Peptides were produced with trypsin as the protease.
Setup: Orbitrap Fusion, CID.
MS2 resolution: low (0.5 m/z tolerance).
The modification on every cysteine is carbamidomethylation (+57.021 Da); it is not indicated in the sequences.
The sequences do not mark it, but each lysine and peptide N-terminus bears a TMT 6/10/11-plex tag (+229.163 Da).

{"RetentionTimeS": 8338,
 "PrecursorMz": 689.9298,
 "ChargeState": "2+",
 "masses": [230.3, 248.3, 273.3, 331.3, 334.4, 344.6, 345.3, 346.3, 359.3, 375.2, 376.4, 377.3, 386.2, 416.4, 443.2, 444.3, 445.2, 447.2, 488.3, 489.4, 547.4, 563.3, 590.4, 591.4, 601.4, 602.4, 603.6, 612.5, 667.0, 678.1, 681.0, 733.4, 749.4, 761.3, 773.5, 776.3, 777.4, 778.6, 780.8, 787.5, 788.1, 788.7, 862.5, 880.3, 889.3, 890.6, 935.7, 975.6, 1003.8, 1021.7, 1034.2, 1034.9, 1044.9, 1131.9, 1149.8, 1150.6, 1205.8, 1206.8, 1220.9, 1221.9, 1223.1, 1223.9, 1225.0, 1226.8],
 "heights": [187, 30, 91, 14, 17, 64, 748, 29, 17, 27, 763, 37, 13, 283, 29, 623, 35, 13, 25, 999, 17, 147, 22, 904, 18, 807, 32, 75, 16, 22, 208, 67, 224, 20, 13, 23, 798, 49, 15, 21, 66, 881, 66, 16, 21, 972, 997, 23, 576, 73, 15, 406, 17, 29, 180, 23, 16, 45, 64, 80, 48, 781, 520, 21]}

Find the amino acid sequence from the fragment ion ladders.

At charge 2+, a precursor m/z of 689.9298 gives a neutral mass of 1377.845 Da.

y ions: C-terminus first, starting mass water plus a proton (19.018):
y1 376.4: +357.4 = K(+229.16)
y2 489.4: +113.0 = L/I
y3 602.4: +113.0 = L/I
y4 788.7: +186.3 = W
y5 935.7: +147.0 = F
y6 1034.9: +99.2 = V
Delta (MH+ - last y): 344.0 = D with the terminal +229.16

The b series is read from the N-terminus and starts from a proton (1.007):
b1 345.3: +344.3 = D with the terminal +229.16
b2 444.3: +99.0 = V
b3 591.4: +147.1 = F
b4 777.4: +186.0 = W
b5 890.6: +113.2 = L/I
b6 1003.8: +113.2 = L/I
Step from the final b ion to the whole peptide (MH+ - H2O): 357.0 = K(+229.16)

The peptide DVFWIIK is the match, with a theoretical mass of 1377.843 Da. The ladders do not distinguish L from I.

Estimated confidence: 99%
Peak labels: y2 489.4; y5 935.7; b5 890.6; b3 591.4; y4 788.7; y3 602.4; b4 777.4; y1 376.4; b1 345.3; b2 444.3; b6 1003.8; y6 1034.9; a2 416.4; a4 749.4; parent-H2O 2+ 681.0; a3 563.3; a5 862.5; b4 isotope 778.6; y1 isotope 377.3; b2 isotope 445.2; y3 isotope 603.6; a6 975.6